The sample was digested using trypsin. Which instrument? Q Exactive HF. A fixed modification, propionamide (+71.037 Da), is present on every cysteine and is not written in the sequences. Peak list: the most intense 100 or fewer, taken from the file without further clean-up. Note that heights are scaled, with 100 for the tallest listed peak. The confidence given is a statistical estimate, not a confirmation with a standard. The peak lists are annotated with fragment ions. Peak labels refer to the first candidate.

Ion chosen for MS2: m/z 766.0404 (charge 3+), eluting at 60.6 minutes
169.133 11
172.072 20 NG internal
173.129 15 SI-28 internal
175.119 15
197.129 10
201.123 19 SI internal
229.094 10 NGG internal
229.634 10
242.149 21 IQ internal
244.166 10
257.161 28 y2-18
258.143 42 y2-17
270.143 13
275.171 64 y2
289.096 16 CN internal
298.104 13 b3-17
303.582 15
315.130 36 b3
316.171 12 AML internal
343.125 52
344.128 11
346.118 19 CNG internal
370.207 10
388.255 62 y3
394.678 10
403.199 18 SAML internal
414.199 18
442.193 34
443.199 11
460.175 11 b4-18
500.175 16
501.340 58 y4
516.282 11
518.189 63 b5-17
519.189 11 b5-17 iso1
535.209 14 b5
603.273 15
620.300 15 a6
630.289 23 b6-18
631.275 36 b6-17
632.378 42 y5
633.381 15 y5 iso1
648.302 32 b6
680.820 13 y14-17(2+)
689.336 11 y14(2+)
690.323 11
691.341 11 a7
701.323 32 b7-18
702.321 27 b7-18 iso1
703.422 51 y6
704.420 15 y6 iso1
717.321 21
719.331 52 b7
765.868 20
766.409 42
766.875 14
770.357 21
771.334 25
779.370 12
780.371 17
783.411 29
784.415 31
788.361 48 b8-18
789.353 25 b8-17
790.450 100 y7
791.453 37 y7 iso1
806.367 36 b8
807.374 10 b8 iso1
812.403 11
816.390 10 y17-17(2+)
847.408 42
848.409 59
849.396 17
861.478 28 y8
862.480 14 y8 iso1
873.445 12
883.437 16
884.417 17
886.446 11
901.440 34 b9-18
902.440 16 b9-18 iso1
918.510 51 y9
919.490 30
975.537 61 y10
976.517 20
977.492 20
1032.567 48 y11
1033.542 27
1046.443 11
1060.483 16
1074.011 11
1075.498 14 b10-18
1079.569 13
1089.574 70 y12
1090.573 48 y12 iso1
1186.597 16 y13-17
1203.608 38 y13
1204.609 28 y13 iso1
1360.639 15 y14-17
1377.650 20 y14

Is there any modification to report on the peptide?
None to report.

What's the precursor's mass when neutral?
2295.099 Da, from (m/z − 1.00728) × 3.

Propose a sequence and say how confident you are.
#1 QGEYGLASICNGGGGASAMLIQK (almost certain)

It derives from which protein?
Acetyl-CoA acetyltransferase, mitochondrial (ACAT1, Q29RZ0), residues 399 to 421.

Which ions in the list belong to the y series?
y2, y3, y4, y5, y6, y7, y8, y9, y10, y11, y12, y13 and y14.